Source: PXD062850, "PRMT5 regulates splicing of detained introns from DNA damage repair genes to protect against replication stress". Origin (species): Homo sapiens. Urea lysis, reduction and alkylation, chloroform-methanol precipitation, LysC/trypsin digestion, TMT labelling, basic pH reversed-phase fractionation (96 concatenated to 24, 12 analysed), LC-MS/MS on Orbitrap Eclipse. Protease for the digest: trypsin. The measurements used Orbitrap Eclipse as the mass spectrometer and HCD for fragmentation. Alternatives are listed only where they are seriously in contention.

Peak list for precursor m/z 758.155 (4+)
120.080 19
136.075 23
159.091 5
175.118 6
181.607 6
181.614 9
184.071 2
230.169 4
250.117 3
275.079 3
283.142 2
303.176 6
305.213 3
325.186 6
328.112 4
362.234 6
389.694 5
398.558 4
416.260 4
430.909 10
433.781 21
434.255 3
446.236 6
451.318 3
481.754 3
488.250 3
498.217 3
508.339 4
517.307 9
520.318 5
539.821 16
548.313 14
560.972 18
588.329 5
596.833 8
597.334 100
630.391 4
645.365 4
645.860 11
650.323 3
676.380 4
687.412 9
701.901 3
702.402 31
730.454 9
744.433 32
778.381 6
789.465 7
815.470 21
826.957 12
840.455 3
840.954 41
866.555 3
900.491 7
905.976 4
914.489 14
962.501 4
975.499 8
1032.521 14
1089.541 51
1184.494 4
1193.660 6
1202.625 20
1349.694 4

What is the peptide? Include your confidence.
(+304.21)-EK(+304.21)PDDPLNYFLGGC(+57.02)AGGLTLGAR [99%]

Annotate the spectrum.
y(1) (175.118), y(3) (303.176), y(4) (416.260), y(5) (517.307), y(6) (630.391), y(7) (687.412), y(8) (744.433), y(9) (815.470), y(10) (975.499), y(10)^2 (488.250), y(11) (1032.521), y(12) (1089.541), y(13) (1202.625), y(14) (1349.694), b(1) (434.255), b(2) (866.555), b(2)^2 (433.781), b(4)^2 (539.821), b(5) (1193.660), b(5)^2 (597.334), b(6)^2 (645.860), b(7)^2 (702.402), b(9)^2 (840.954), b(10)^2 (914.489), b(5)-H2O^2 (588.329), b(10)-NH3^2 (905.976), internal-GGC(+57.02) (275.079), internal-PLN (325.186), internal-PDD (328.112), immonium F (120.080), immonium Y (136.075), whole tag (305.213)

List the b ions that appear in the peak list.
b1, b2, b4, b5, b6, b7, b9 and b10.

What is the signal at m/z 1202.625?
For m/z 1202.625, the assignment is y(13): the last 13 residues (LGGCAGGLTLGAR), charge 1+.

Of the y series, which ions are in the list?
y1, y3, y4, y5, y6, y7, y8, y9, y10, y11, y12, y13 and y14.